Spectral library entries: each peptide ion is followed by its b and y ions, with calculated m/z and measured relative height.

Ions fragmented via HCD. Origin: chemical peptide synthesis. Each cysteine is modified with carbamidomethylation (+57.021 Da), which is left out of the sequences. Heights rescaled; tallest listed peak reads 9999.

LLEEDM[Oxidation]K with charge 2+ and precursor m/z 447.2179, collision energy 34
147.113|4174 = y1
227.175|3100 = b2
294.148|4653 = y2
409.175|2086 = y3
538.218|1789 = y4
667.260|9999 = y5
780.344|3813 = y6

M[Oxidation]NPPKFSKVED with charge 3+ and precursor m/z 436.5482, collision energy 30
134.045|2683 = y1
262.086|2069 = b2
263.087|912 = y2
359.138|410 = b3
362.156|298 = y3
362.679|846 = y6^2
426.727|433 = y7^2
475.253|3874 = y8^2
490.251|740 = y4
523.779|9999 = y9^2
577.283|2954 = y5
580.801|417 = y10^2
724.351|2798 = y6
852.446|674 = y7
949.499|917 = y8

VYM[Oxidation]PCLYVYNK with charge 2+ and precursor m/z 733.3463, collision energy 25
147.113|180 = y1
261.156|447 = y2
263.139|2064 = b2
410.174|4079 = b3
424.219|879 = y3
480.236|59 = y7^2
523.287|543 = y4
528.763|818 = y8^2
602.280|3462 = y9^2
667.258|56 = b5
683.812|446 = y10^2
686.351|535 = y5
780.342|281 = b6
799.435|300 = y6
943.405|227 = b7
959.466|308 = y7
1042.474|184 = b8
1056.518|9999 = y8
1203.554|995 = y9
1205.537|53 = b9
1319.580|14 = b10
1366.617|57 = y10

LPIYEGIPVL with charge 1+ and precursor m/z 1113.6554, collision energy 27
211.144|953 = b2
231.170|65 = y2
324.228|744 = b3
328.223|2127 = y3
441.307|244 = y4
487.292|777 = b4
498.329|13 = y5
616.334|1492 = b5
673.356|9999 = b6
786.440|7143 = b7
790.435|160 = y7
883.492|188 = b8
982.561|471 = b9
1000.571|56 = y9

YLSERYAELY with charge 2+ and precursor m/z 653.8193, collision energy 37
182.081|4101 = y1
277.155|1003 = b2
295.165|1243 = y2
364.187|126 = b3
649.330|1385 = b5
812.394|635 = b6
814.409|784 = y6
883.431|1369 = b7
943.452|529 = y7
1012.473|9999 = b8
1030.484|7768 = y8
1125.557|820 = b9
1143.568|1356 = y9

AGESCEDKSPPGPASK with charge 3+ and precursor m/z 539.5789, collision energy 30
129.066|2198 = b2
147.113|2328 = y1
234.145|1209 = y2
258.108|881 = b3
327.184|6337 = y7^2
402.235|1374 = y4
459.256|1719 = y5
482.687|627 = b9^2
556.309|9999 = y6
636.798|3613 = y12^2
653.362|9423 = y7
680.314|4223 = y13^2
740.394|3230 = y8
744.835|3020 = y14^2
773.346|5898 = y15^2
868.489|957 = y9
877.336|911 = b8
964.368|2539 = b9

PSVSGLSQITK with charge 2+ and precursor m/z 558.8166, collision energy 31
147.113|1894 = y1
185.092|9462 = b2
248.160|2795 = y2
284.160|2954 = b3
345.213|115 = y6^2
361.245|1175 = y3
371.193|1838 = b4
417.240|129 = y8^2
428.214|423 = b5
466.774|286 = y9^2
489.303|601 = y4
541.298|1142 = b6
576.335|2480 = y5
628.330|468 = b7
689.419|894 = y6
746.441|4148 = y7
756.389|782 = b8
833.473|9999 = y8
869.473|458 = b9
932.541|5463 = y9
970.520|248 = b10
1019.573|6445 = y10